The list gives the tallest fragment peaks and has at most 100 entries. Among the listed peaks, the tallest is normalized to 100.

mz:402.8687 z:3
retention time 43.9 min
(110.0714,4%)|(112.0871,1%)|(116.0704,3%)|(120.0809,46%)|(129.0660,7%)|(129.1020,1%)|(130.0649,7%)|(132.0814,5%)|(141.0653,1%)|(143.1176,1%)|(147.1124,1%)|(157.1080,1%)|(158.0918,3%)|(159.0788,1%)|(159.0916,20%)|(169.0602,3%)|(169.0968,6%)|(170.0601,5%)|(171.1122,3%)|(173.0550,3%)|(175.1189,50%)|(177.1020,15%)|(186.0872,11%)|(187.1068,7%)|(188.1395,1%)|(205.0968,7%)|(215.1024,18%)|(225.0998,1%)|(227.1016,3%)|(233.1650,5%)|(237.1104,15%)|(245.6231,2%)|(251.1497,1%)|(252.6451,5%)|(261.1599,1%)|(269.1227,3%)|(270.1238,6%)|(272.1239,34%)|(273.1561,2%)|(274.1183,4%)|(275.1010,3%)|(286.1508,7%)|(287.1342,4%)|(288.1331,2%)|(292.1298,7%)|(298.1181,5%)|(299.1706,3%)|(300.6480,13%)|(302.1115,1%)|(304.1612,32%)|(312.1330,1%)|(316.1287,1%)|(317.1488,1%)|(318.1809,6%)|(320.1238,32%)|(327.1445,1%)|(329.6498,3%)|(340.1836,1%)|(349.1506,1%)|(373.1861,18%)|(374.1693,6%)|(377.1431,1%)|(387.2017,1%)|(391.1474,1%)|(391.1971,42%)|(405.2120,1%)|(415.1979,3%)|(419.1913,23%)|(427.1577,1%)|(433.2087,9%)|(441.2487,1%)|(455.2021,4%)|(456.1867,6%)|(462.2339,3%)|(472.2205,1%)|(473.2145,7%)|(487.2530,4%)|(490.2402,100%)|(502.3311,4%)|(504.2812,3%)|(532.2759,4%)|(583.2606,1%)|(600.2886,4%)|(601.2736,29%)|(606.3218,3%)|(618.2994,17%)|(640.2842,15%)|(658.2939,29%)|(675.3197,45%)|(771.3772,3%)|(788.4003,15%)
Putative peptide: VDGFLGQWER (0.99)
PTMs: none | Molecular formula: C55H79N15O16 | Calculated mass: 1205.5829 Da | Error: +1.1 ppm | Explained intensity: 81% | Backbone bonds with an ion: 8 of 9 | Protein match: Testis-specific serine kinase substrate (TSKS, Q9UJT2) | Protein positions: 362-371 | Species: Homo sapiens | Observed mass: 1205.584 Da | Order not fixed by the main ion series: V1-D2
Peaks accounted for: 112.0871 [imm. R-NH3], 120.0809 [imm. F], 143.1176 [internal LG-CO], 157.1080 [y1-H2O], 158.0918 [y1-NH3], 159.0916 [imm. W], 171.1122 [internal LG], 173.0550 [internal DG], 175.1189 [y1], 177.1020 [internal GF-CO], 186.0872 [internal GQ], 187.1068 [a2], 205.0968 [internal GF], 215.1024 [b2], 233.1650 [internal FL-CO], 237.1104 [y3-NH3++], 245.6231 [y3++], 261.1599 [internal FL], 272.1239 [b3], 286.1508 [y2-H2O], 287.1342 [y2-NH3], 288.1331 [internal WE-CO], 298.1181 [internal WE-H2O], 299.1706 [internal LGQ], 300.6480 [y4-H2O++], 304.1612 [y2], 316.1287 [internal WE], 318.1809 [internal GFL], 320.1238 [internal DGF], 329.6498 [y5-NH3++], 391.1971 [a4], 419.1913 [b4], 433.2087 [internal DGFL], 473.2145 [y3-NH3], 490.2402 [y3], 504.2812 [a5], 532.2759 [b5], 600.2886 [y4-H2O], 601.2736 [y4-NH3], 618.2994 [y4], 658.2939 [y5-NH3], 675.3197 [y5], 771.3772 [y6-NH3], 788.4003 [y6]

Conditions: The sample under study is from Homo sapiens. Digestion was done with trypsin. These are HCD spectra.